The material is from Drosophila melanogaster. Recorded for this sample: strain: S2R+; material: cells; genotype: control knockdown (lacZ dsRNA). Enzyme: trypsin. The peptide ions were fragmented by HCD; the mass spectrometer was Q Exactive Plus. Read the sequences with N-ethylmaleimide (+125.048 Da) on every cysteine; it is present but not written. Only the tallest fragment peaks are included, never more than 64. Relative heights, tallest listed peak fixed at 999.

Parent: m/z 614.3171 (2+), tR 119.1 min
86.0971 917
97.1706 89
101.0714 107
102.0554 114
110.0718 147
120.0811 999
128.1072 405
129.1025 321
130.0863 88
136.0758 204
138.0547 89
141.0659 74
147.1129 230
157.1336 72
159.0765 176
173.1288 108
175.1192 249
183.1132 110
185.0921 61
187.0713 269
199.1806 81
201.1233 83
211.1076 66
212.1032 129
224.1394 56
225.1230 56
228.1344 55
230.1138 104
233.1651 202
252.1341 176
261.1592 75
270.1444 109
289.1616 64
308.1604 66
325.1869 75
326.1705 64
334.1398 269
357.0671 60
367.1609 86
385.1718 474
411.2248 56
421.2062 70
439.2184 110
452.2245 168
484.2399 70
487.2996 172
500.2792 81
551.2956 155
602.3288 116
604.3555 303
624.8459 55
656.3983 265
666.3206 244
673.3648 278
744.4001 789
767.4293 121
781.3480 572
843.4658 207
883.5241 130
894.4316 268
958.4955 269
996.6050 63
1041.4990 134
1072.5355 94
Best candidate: (ac)-LNDVAADLAQR 85%
Mods: acetylation on the N-terminus
Formula: C51H86N16O19
Theoretical neutral mass: 1226.6255 Da
Intensity explained: 38%
Backbone bonds with an ion: 8 of 10
Observed mass: 1226.620 Da
Assignments: 86.0971 imm. L/I, 744.4001 y7, 385.1718 b3, 128.1072 a1, 673.3648 y6, 958.4955 y9, 175.1192 y1, 843.4658 y8, 252.1341 b2-H2O, 487.2996 y4, 602.3288 y5, 270.1444 b2, 101.0714 imm. Q, 1072.5355 y10, 367.1609 b3-H2O, 484.2399 b4